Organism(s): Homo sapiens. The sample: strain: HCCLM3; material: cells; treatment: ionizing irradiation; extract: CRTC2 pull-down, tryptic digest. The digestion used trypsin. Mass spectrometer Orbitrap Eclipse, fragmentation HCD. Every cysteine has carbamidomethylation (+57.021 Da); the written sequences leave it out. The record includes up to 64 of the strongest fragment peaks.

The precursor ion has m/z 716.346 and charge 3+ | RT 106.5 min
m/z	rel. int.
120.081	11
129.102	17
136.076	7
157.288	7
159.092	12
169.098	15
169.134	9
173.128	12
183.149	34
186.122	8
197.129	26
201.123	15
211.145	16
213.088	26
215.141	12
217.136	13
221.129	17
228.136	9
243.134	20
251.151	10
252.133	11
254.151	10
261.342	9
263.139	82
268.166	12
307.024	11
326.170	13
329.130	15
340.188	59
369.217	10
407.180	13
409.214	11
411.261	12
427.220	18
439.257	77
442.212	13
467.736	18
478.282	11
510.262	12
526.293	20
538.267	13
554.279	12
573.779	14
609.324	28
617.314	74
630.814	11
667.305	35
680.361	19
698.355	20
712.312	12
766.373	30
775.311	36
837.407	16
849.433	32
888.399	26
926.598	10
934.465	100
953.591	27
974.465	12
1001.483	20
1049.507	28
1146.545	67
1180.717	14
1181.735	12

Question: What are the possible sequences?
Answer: MLSDPCALLPDPAVEESFR [firm]

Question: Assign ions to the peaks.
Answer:
120.081: immonium F
217.136: a(2)
268.166: internal PAV
326.170: internal LPD
329.130: internal PCA
409.214: y(3)
439.257: internal LLPD
442.212: internal PCAL
467.736: y(8)^2+
538.267: y(4)
573.779: y(10)^2+
667.305: y(5)
766.373: y(6)
775.311: b(7)
837.407: y(7)
888.399: b(8)
934.465: y(8)
1001.483: b(9)
1049.507: y(9)
1146.545: y(10)

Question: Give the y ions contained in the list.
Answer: y3, y4, y5, y6, y7, y8, y9 and y10.

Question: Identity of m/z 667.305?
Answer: That's y(5) at m/z 667.305, in other words the last 5 residues (EESFR), charge 1+.

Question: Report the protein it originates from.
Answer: CREB-regulated transcription coactivator 2 (CRTC2, Q53ET0), residues 670 to 688.